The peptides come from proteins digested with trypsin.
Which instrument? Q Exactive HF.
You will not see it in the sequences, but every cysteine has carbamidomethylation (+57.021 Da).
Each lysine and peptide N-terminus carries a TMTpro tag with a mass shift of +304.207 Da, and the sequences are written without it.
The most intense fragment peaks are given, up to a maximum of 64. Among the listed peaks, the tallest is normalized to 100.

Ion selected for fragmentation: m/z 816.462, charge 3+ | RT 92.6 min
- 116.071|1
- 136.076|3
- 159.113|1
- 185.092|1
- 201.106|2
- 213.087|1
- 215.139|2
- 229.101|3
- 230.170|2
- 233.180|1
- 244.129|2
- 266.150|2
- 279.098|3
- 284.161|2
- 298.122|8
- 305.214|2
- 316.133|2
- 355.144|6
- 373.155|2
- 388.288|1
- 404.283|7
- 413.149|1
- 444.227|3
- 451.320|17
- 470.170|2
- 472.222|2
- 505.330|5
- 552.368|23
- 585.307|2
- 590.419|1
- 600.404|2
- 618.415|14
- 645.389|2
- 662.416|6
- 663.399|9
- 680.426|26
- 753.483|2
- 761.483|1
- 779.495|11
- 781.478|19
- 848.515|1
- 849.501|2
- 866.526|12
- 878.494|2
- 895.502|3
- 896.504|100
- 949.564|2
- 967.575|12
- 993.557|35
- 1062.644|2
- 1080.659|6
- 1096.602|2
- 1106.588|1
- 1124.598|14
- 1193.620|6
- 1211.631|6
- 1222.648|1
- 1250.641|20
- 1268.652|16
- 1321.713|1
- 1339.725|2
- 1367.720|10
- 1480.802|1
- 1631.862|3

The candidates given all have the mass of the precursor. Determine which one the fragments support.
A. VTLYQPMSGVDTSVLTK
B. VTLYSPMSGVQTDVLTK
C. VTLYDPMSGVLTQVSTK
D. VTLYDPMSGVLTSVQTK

D, namely VTLYDPMSGVLTSVQTK. The number of matched b and y ions is 6 for A, 8 for B, 16 for C and 18 for D.

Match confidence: 99%
What each peak is:
* 136.076 = imm. Y
* 185.092 = int(DP-28)
* 201.106 = int(PM-28)
* 213.087 = int(DP)
* 215.139 = int(TL)
* 229.101 = int(PM)
* 244.129 = int(SGV)
* 279.098 = int(YD)
* 298.122 = int(PMS-18)
* 305.214 = cleaved tag
* 316.133 = int(PMS)
* 373.155 = int(PMSG)
* 404.283 = b1
* 451.320 = y1
* 472.222 = int(PMSGV)
* 505.330 = b2
* 552.368 = y2
* 585.307 = int(PMSGVL)
* 590.419 = a3
* 600.404 = b3-18
* 618.415 = b3
* 662.416 = y3-18
* 663.399 = y3-17
* 680.426 = y3
* 753.483 = a4
* 761.483 = y4-18
* 779.495 = y4
* 781.478 = b4
* 848.515 = y5-18
* 849.501 = y5-17
* 866.526 = y5
* 878.494 = b5-18
* 896.504 = b5
* 949.564 = y6-18
* 967.575 = y6
* 993.557 = b6
* 1062.644 = y7-18
* 1080.659 = y7
* 1096.602 = a7
* 1106.588 = b7-18
* 1124.598 = b7
* 1193.620 = b8-18
* 1211.631 = b8
* 1250.641 = b9-18
* 1268.652 = b9
* 1339.725 = a10
* 1367.720 = b10
* 1480.802 = b11